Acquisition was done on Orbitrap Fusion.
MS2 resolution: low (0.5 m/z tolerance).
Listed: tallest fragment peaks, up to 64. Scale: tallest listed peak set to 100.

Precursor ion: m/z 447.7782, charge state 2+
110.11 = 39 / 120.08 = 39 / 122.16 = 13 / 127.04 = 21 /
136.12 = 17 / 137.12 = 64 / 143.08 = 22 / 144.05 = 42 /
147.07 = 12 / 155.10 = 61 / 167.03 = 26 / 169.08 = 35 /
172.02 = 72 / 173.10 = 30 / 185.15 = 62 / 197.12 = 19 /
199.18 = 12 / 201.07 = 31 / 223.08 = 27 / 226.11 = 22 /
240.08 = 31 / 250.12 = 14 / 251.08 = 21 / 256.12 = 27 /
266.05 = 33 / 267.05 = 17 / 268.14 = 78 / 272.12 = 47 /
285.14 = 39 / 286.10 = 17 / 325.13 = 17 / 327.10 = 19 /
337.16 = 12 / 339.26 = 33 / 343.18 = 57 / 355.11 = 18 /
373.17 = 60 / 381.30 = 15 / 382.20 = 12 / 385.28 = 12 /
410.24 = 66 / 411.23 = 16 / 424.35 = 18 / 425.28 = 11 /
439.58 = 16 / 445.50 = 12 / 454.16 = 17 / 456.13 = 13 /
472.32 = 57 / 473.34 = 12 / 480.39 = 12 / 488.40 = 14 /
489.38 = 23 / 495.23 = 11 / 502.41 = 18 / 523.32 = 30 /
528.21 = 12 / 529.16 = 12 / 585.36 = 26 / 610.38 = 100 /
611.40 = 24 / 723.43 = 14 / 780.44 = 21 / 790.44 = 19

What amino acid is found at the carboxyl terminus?
It is lysine (K).

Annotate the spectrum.
m/z 610.38: y6
m/z 268.14: y2
m/z 172.02: b2
m/z 410.24: y4
m/z 137.12: y1-18
m/z 155.10: y1
m/z 144.05: a2
m/z 285.14: b3
m/z 339.26: y3
m/z 523.32: y5
m/z 611.40: y6 13C
m/z 780.44: y8
m/z 355.11: b4-17
m/z 411.23: y4 13C
m/z 723.43: y7

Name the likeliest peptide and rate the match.
NGLSLAALK(+8.01) [99%]

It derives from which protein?
Histone H1.5 (H1-5, P16401), residues 58 to 66.

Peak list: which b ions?
b2 and b3.

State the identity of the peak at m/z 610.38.
At m/z 610.38: y6, corresponding to the last 6 residues (SLAALK), charge 1+.